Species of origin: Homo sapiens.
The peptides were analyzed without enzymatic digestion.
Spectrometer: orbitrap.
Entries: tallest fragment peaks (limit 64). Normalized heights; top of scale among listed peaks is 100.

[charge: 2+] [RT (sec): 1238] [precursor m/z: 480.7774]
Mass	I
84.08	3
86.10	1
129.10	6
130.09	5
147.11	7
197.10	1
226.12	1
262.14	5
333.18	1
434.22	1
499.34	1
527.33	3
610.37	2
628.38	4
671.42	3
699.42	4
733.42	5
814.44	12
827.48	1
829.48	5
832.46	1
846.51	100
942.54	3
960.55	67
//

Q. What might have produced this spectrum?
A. GRVTITADK, very strong

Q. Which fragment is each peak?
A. 84.08 [imm. K-17], 86.10 [imm. L/I], 129.10 [y1-18], 130.09 [y1-17], 147.11 [y1], 197.10 [b2-17], 262.14 [y2], 333.18 [y3], 434.22 [y4], 499.34 [a5], 527.33 [b5], 610.37 [b6-18], 628.38 [b6], 671.42 [a7], 699.42 [b7], 814.44 [b8], 960.55 [parent]

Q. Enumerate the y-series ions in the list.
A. y1, y2, y3 and y4.

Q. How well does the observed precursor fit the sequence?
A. Theoretical m/z = 480.7773, thus error = +0.3 ppm.